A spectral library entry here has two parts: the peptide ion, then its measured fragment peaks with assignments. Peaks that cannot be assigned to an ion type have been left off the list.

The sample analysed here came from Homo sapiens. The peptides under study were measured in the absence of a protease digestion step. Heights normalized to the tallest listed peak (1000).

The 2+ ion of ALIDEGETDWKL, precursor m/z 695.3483
[
157.134  686 a(2),
159.091  153 Imm-W,
185.129  662 b(2),
260.197  174 y(2),
446.277  212 y(3),
662.357  113 y(5),
791.402  134 y(6),
848.413  301 y(7),
977.451  189 y(8),
1092.482  1000 y(9),
1205.560  330 y(10)
]
How sure: 99%